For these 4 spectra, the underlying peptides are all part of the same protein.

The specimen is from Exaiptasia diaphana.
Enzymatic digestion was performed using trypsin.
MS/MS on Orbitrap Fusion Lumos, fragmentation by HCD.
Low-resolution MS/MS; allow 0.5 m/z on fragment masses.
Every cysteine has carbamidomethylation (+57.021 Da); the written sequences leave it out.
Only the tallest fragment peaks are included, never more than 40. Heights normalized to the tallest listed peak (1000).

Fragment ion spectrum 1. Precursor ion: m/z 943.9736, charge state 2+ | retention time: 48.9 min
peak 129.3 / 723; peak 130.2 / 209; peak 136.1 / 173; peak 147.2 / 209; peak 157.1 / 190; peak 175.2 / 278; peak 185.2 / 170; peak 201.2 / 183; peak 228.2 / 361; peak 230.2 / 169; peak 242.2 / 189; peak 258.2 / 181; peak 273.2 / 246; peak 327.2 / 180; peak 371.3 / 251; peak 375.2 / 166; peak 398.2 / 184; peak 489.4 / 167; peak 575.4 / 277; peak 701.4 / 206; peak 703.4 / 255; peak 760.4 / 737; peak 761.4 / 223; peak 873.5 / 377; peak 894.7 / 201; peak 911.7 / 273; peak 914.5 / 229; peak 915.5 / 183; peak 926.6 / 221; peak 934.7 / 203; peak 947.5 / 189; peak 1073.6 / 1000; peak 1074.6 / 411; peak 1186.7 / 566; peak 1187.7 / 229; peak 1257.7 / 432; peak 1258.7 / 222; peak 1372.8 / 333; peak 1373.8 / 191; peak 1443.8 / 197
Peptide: VGASEADAIEAIGKAEAER
Confidence: confident
Peak labels: a2 = 129.3; b2 = 157.1; y1 = 175.2; b3 = 228.2; y3 = 375.2; y5 = 575.4; b8 = 701.4; y6 = 703.4; y7 = 760.4; y7 M+1 = 761.4; y8 = 873.5; y18++ = 894.7; y9-H2O = 926.6; y10 = 1073.6; y10 M+1 = 1074.6; y11 = 1186.7; y11 M+1 = 1187.7; y12 = 1257.7; y12 M+1 = 1258.7; y13 = 1372.8; y13 M+1 = 1373.8; y14 = 1443.8

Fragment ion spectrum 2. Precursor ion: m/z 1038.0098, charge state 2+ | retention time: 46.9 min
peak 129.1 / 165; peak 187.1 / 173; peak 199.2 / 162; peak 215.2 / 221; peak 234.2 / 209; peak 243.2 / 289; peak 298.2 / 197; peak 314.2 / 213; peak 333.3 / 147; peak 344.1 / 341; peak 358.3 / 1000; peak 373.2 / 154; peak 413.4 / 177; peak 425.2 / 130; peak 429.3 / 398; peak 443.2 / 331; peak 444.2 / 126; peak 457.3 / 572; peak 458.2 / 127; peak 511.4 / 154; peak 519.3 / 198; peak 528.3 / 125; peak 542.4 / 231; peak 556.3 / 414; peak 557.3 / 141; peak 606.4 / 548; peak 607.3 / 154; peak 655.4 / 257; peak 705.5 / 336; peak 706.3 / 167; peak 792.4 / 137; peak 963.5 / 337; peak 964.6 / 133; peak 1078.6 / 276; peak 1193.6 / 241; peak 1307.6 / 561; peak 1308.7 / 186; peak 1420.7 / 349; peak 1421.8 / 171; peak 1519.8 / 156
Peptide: IEDVVVINDDGNSVSGEVSK
Confidence: confident
Peak labels: y1-H2O = 129.1; a2 = 215.2; y2 = 234.2; b2 = 243.2; y3 = 333.3; b3 = 358.3; a4 = 429.3; b4 = 457.3; b4 M+1 = 458.2; y5 = 519.3; a5 = 528.3; b5 = 556.3; b5 M+1 = 557.3; y6 = 606.4; y6 M+1 = 607.3; b6 = 655.4; y7 = 705.5; y7 M+1 = 706.3; y8 = 792.4; y10 = 963.5; y10 M+1 = 964.6; y11 = 1078.6; y12 = 1193.6; y13 = 1307.6; y13 M+1 = 1308.7; y14 = 1420.7; y14 M+1 = 1421.8; y15 = 1519.8

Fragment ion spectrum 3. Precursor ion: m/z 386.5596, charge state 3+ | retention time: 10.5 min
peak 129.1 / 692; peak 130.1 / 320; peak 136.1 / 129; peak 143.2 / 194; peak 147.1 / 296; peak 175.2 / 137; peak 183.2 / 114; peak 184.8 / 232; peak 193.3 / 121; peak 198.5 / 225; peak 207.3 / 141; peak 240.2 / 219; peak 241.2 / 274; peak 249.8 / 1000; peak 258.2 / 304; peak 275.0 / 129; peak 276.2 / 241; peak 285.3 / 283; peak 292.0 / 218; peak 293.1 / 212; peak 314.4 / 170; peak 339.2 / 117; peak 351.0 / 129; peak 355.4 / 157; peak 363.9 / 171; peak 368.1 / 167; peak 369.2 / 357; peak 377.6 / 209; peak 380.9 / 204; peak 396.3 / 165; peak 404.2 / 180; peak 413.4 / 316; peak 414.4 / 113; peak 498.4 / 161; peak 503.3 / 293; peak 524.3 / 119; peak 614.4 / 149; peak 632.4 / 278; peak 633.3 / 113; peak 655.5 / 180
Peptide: RKQIEVQEK
Confidence: confident
Peak labels: a1 or y1-H2O = 129.1; b2++ = 143.2; y1 = 147.1; b3++ = 207.3; y2 = 276.2; b2 = 285.3; precursor-H2O+++ = 380.9; b3-NH3 = 396.3; y3 = 404.2; b3 = 413.4; b3 M+1 = 414.4; y4 = 503.3; y5 = 632.4; y5 M+1 = 633.3; b5 = 655.5

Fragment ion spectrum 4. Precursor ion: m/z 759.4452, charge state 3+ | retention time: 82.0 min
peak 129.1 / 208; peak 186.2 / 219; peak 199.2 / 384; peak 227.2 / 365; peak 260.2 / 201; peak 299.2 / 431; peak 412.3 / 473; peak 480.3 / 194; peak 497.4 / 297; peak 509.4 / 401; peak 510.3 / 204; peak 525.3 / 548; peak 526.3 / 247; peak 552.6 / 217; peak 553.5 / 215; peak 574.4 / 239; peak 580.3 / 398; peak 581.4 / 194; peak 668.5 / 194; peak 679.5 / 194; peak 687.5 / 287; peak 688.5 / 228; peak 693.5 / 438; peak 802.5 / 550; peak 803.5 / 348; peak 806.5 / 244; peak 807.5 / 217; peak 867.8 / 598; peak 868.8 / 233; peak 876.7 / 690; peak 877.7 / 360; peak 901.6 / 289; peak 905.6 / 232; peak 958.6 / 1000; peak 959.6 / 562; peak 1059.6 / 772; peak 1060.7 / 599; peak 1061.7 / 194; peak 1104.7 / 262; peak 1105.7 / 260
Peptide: LLGQLPPSVQALTGVDLSQVLK
Confidence: confident
Peak labels: y1-H2O = 129.1; a2 = 199.2; b2 = 227.2; y2 = 260.2; b4 = 412.3; a5 = 497.4; b5 = 525.3; b5 M+1 = 526.3; y5 = 574.4; b14-H2O++ = 679.5; y6 = 687.5; y7 = 802.5; y7 M+1 = 803.5; b8 = 806.5; y17++ = 876.7; y8 = 901.6; b9 = 905.6; y9 = 958.6; y10 = 1059.6; y10 M+1 = 1060.7; b11 = 1104.7

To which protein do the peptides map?
Band 7 domain-containing protein (A0A913WYE1).

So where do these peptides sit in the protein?
RKQIEVQEK (265-273), VGASEADAIEAIGKAEAER (322-340), IEDVVVINDDGNSVSGEVSK (378-397), LLGQLPPSVQALTGVDLSQVLK (398-419).

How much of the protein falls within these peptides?
Covered: 70 of 427 residues = 16%.